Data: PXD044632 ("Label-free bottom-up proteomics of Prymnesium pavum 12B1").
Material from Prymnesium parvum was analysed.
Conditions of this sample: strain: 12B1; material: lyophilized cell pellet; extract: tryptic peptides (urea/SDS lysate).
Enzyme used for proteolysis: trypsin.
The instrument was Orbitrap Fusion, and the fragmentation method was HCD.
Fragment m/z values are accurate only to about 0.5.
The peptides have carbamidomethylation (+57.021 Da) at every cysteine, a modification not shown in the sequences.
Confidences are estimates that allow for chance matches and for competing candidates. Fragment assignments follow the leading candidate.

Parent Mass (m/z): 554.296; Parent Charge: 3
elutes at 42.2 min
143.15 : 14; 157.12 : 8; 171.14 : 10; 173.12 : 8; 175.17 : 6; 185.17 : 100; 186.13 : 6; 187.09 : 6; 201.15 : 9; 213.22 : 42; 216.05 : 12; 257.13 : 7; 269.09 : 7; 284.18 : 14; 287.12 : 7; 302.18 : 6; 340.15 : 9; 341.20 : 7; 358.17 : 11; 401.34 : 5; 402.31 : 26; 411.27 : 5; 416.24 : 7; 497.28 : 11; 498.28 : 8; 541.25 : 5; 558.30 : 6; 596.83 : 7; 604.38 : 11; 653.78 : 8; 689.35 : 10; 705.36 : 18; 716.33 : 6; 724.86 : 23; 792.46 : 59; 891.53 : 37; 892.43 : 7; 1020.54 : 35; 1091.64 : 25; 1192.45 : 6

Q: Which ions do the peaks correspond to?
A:
mz,ion
402.31,y3
604.38,y5
705.36,y6
792.46,y7
891.53,y8
1020.54,y9
1091.64,y10
596.83,y11(2+)
653.78,y12(2+)
689.35,y13(2+)
724.86,y14(2+)
213.22,b2
284.18,b3
185.17,a2
892.43,y8 13C

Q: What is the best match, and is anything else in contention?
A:
#1 VLAANTAEVSTSDVRK (99%)

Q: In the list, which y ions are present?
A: y3, y5, y6, y7, y8, y9, y10, y11, y12, y13 and y14.

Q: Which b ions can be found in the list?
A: b2 and b3.

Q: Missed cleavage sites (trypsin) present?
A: Cleavage was missed after R15, for a total of 1.